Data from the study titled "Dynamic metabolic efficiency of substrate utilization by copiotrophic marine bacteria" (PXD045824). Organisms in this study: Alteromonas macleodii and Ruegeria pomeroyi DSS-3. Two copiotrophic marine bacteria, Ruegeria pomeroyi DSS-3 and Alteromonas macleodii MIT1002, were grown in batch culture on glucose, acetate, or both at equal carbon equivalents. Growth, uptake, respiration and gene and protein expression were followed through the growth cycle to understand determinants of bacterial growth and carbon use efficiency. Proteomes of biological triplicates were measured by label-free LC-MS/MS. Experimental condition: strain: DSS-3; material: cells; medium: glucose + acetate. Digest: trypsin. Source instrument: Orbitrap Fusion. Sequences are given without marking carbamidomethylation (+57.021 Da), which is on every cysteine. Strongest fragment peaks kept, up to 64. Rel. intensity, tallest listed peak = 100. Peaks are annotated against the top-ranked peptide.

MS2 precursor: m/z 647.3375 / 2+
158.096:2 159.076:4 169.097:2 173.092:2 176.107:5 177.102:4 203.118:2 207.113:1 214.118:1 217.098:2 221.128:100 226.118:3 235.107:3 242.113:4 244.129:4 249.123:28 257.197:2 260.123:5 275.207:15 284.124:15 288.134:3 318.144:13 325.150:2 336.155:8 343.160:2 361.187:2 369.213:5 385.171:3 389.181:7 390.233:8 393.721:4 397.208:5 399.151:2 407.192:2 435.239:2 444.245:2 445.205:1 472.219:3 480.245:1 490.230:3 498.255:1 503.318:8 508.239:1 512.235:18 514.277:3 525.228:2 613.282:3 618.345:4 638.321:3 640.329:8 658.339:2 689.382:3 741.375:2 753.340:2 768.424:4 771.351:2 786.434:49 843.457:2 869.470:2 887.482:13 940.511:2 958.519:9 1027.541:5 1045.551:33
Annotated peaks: 159.08 is internal SA; 169.10 is internal PA; 173.09 is internal AT; 207.11 is internal FS-CO; 217.10 is internal FS-H2O; 221.13 is a2; 235.11 is internal FS; 242.11 is internal SAT-H2O; 244.13 is internal DK; 249.12 is b2; 257.20 is y2-H2O; 260.12 is internal SAT; 275.21 is y2; 284.12 is internal PAD; 318.14 is b3-H2O; 336.16 is b3; 385.17 is internal TPAD; 389.18 is b4-H2O; 390.23 is y3; 393.72 is y7^2; 397.21 is internal PADI; 407.19 is b4; 435.24 is y8-H2O^2; 444.25 is y8^2; 480.25 is a5; 490.23 is b5-H2O; 503.32 is y4; 508.24 is b5; 512.24 is internal PADID; 514.28 is y10-H2O^2; 618.35 is y5; 640.33 is internal PADIDK; 689.38 is y6; 768.42 is y7-H2O; 786.43 is y7; 869.47 is y8-H2O; 887.48 is y8; 940.51 is y9-H2O; 958.52 is y9; 1027.54 is y10-H2O; 1045.55 is y10
Sequence: TFSATPADIDKK
Match confidence: confident
Elemental formula: C57H92N14O20
Share of listed intensity explained: 88%
Backbone bonds with an ion: 9 of 11
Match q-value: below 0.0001
Neutral mass: 1292.660 Da
Order not shown by the fragments: T1-F2